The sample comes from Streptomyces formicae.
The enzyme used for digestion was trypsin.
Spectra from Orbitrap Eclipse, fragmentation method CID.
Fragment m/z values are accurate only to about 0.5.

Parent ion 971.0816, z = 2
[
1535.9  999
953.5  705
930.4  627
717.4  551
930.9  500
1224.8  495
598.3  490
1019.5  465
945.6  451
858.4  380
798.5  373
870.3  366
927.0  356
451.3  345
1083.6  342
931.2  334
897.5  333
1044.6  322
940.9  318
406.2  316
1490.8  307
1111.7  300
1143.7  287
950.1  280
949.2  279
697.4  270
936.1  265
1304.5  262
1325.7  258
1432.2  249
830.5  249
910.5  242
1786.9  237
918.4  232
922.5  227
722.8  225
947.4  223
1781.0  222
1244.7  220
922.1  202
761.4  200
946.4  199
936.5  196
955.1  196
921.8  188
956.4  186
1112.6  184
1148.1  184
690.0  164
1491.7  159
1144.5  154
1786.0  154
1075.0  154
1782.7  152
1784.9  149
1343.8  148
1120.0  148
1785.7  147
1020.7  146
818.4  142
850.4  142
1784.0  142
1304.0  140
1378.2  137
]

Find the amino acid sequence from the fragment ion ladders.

The neutral mass calculated from the precursor m/z 971.0816 and charge 2+ is 1940.149 Da.

Start at 19.018 (water plus a proton) and follow the y series from the C-terminus:
y1 451.3: +432.3 = K(+304.21)
y2 598.3: +147.0 = F
y3 697.4: +99.1 = V
y4 798.5: +101.1 = T
y5 897.5: +99.0 = V
y7 1111.7: +214.2 = a gap, perhaps D + V, or L/I + T
y8 1224.8: +113.1 = L/I
y ion 1535.9: +311.1 = unidentified residues
From the final y ion to the whole peptide (MH+): 405.3 = T with the terminal +304.21

In the b series, reading runs from the N-terminus and begins at a proton (1.007):
b1 406.2: +405.2 = T with the terminal +304.21
b ion 717.4: +311.2 = unidentified residues
b ion 830.5: +113.1 = L/I
b ion 945.6: +115.1 = D
b ion 1044.6: +99.0 = V
b ion 1143.7: +99.1 = V
b ion 1244.7: +101.0 = T
b ion 1343.8: +99.1 = V
b ion 1490.8: +147.0 = F
From: last b ion; to: whole peptide (MH+ - H2O); difference: 432.3 = K(+304.21)

Putting the steps together: [TMTpro]-T[311.2 Da]LDVVTVFK[TMTpro]. This is not a full sequence. L is written for L/I.

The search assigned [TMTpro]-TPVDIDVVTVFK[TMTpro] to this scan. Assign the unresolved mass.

- PVD: calculated 311.148, observed 311.2
Whole peptide: calculated 1940.148 Da, measured 1940.149.

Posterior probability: 0.99
Peak identities:
m/z 406.2: b1
m/z 451.3: y1
m/z 598.3: y2
m/z 697.4: y3
m/z 717.4: b4
m/z 798.5: y4
m/z 830.5: b5
m/z 897.5: y5
m/z 945.6: b6
m/z 1044.6: b7
m/z 1111.7: y7
m/z 1112.6: y7+i
m/z 1143.7: b8
m/z 1144.5: b8+i
m/z 1224.8: y8
m/z 1244.7: b9
m/z 1325.7: b10-H2O
m/z 1343.8: b10
m/z 1490.8: b11
m/z 1491.7: b11+i
m/z 1535.9: y11